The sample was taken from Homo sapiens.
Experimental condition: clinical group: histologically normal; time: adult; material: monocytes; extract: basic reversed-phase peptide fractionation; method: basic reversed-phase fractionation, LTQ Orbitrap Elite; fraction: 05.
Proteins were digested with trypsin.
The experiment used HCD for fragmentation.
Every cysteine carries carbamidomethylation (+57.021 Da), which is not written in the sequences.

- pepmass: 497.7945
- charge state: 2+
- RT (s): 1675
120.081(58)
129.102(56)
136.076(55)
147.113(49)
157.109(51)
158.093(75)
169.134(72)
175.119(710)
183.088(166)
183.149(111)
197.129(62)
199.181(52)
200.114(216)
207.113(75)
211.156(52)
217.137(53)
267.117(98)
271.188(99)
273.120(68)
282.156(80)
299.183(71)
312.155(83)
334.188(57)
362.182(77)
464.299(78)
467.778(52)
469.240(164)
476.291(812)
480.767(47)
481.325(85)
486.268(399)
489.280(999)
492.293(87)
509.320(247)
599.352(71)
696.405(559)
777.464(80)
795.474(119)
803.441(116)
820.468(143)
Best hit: [+43.0058]-RVPIPVDR (99%)
Mass error: +2.5 ppm | Intensity explained: 70% | Taxon: Homo sapiens | Order not shown by the fragments: P5-D7
Assignments: 157.109 (y1-H2O+), 158.093 (y1-NH3+), 169.134 (VP-CO internal), 175.119 (y1+), 197.129 (VP internal), 200.114 (b1+), 271.188 (a2+), 273.120 (y2-NH3+), 282.156 (b2-NH3+), 299.183 (b2+), 312.155 (PVD internal), 469.240 (y4-NH3+), 481.325 (a4+), 486.268 (y4+), 489.280 (p-NH3++), 492.293 (b4-NH3+), 509.320 (b4+), 599.352 (y5+), 696.405 (y6+), 777.464 (y7-H2O+), 795.474 (y7+), 803.441 (b7-NH3+), 820.468 (b7+)